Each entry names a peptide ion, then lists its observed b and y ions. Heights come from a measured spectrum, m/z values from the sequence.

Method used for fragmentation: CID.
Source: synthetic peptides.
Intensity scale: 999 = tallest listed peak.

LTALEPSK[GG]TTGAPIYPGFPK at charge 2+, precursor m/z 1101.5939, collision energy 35
391.23 10 y3
399.26 20 b4
448.26 20 y4
528.30 100 b5
545.31 669 y5
708.37 220 y6
712.39 20 b7
745.90 40 y13++
789.42 20 y14++
821.46 20 y7
829.44 100 b15++
837.95 999 y15++
902.47 100 y16++
906.48 10 b17++
918.51 789 y8
954.53 100 b8
959.01 60 y17++
989.55 110 y9
994.53 90 y18++
1028.54 10 b19++
1045.05 70 y19++
1046.57 220 y10
1055.57 60 b9
1147.61 230 y11
1156.62 60 b10
1213.64 50 b11
1248.66 280 y12
1284.68 270 b12
1381.73 10 b13
1490.80 50 y13
1494.82 110 b14
1577.83 50 y14
1657.88 430 b15
1674.89 619 y15
1803.93 40 y16
1811.95 10 b17
1959.02 90 b18

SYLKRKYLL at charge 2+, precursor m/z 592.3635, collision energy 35
245.19 20 y2
251.10 50 b2
388.74 30 b6++
410.77 30 y6++
467.32 130 y7++
470.27 80 b7++
526.82 999 b8++
536.34 170 y4
548.85 30 y8++
648.38 20 b5
692.45 60 y5
776.48 70 b6
820.54 70 y6
933.62 60 y7
939.54 40 b7

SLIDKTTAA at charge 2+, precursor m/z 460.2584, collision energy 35
161.09 20 y2
201.12 350 b2
314.21 110 b3
360.20 140 y7++
363.19 10 y4
415.73 100 b8++
416.74 50 y8++
429.23 50 b4
491.28 30 y5
557.33 10 b5
606.31 360 y6
658.38 10 b6
719.39 999 y7
759.42 50 b7
830.46 80 b8

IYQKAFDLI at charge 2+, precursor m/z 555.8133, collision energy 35
245.19 210 y2
267.16 20 b4++
277.15 490 b2
360.21 120 y3
376.21 10 b6++
405.21 200 b3
417.74 90 y7++
433.72 100 b7++
490.27 519 b8++
499.27 210 y8++
507.28 110 y4
533.31 240 b4
578.32 50 y5
604.35 100 b5
706.41 320 y6
751.41 320 b6
834.47 999 y7
866.44 430 b7
979.52 360 b8
997.54 130 y8

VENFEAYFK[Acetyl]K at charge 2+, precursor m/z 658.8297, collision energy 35
229.12 220 b2
317.22 150 y2
343.16 190 b3
414.22 180 y6++
464.29 529 y3
487.75 80 y7++
490.23 170 b4
544.77 500 y8++
585.78 80 b9++
609.30 110 y9++
619.27 400 b5
627.35 989 y4
690.31 270 b6
698.39 699 y5
827.43 759 y6
853.37 170 b7
974.50 440 y7
1000.44 110 b8
1088.54 999 y8
1170.55 410 b9
1217.58 30 y9